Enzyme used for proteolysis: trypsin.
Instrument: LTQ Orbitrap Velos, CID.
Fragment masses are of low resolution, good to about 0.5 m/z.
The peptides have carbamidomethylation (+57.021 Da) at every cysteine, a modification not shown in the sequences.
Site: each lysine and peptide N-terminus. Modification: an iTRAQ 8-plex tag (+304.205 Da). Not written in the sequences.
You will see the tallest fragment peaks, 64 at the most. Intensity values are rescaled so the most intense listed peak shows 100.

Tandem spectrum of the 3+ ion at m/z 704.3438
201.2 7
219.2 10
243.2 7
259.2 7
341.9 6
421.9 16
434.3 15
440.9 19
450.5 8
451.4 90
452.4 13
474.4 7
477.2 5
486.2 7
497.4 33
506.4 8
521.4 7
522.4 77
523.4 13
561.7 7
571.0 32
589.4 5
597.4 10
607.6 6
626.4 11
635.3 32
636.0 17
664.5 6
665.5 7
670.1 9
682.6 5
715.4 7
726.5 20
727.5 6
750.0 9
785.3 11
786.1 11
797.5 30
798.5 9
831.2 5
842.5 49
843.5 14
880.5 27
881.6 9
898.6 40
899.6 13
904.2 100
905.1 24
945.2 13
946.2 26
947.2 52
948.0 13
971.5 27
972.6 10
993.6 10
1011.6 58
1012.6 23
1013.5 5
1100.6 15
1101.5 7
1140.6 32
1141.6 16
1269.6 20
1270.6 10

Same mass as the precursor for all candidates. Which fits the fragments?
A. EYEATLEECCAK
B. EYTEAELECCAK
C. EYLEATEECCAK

Answer: A
The counts of b and y ions that match are 18 for A, 14 for B and 14 for C.

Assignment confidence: 99%
Peaks accounted for:
| m/z | ion |
|---|---|
| 451.4 | y(1) |
| 522.4 | y(2) |
| 1011.6 | b(6) |
| 842.5 | y(4) |
| 898.6 | b(5) |
| 497.4 | b(6)-H2O++ |
| 571.0 | b(7)++ |
| 1140.6 | b(7) |
| 635.3 | b(8)++ |
| 797.5 | b(4) |
| 880.5 | b(5)-H2O |
| 971.5 | y(5) |
| 1012.6 | b(6) M+1 |
| 726.5 | b(3) |
| 1269.6 | b(8) |
| 421.9 | y(4)++ |
| 1141.6 | b(7) M+1 |
| 1100.6 | y(6) |
| 434.3 | b(1) |
| 843.5 | y(4) M+1 |
| 899.6 | b(5) M+1 |
| 523.4 | y(2) M+1 |
| 452.4 | y(1) M+1 |
| 626.4 | b(8)-H2O++ |
| 597.4 | b(2) |
| 993.6 | b(6)-H2O |
| 1270.6 | b(8) M+1 |
| 972.6 | y(5) M+1 |
| 881.6 | b(5)-H2O M+1 |
| 798.5 | b(4) M+1 |
| 506.4 | b(6)++ |
| 665.5 | y(3)-NH3 |
| 1101.5 | y(6) M+1 |
| 715.4 | b(9)++ |
| 341.9 | y(3)++ |
| 727.5 | b(3) M+1 |
| 607.6 | y(7)++ |
| 664.5 | y(3)-H2O |
| 682.6 | y(3) |